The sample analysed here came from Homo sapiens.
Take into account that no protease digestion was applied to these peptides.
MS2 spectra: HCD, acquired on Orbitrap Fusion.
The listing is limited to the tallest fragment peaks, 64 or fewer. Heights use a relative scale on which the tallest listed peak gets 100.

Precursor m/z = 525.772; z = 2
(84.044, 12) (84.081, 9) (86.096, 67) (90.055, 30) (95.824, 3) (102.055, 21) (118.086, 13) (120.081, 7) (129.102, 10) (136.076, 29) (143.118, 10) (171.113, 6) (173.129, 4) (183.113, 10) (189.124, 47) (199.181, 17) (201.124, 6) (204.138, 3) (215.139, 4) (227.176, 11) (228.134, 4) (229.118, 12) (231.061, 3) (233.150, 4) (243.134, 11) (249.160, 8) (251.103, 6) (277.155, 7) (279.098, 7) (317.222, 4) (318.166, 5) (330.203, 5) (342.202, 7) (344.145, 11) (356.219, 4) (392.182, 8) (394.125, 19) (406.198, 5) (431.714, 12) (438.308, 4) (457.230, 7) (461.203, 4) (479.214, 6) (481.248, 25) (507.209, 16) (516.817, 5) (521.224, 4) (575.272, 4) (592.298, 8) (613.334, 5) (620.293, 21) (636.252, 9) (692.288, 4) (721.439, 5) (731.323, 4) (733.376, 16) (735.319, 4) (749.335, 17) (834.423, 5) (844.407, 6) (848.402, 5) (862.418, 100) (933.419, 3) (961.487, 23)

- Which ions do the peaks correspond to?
  b7 (862.418) | L/I immonium (86.096) | y2 (189.124) | y1 (90.055) | Y immonium (136.076) | b8 (961.487) | b5 (620.293) | E immonium (102.055) | internal DDY (394.125) | a2 (199.181) | b6 (733.376) | internal LDDY (507.209) | E-H2O immonium (84.044) | internal LD (229.118) | internal LDD (344.145) | b2 (227.176) | internal LE (243.134) | internal YL-CO (249.160) | a5 (592.298) | internal DYL (392.182) | internal DY (279.098) | b4 (457.230) | internal YL (277.155) | b3 (342.202) | b7-H2O (844.407) | internal LD-CO (201.124) | y2-H2O (171.113) | internal DY-CO (251.103) | a7 (834.423) | y3 (318.166) | internal YLE (406.198) | internal LE-CO (215.139) | internal DYLE (521.224) | internal DD (231.061)

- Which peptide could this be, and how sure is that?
  LLDDYLEVA (99%)

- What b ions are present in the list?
  b2, b3, b4, b5, b6, b7 and b8.

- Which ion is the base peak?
  The ion b7 gives the peak at m/z 862.418; it corresponds to the first 7 residues (LLDDYLE), charge 1+.

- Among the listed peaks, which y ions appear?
  y1, y2 and y3.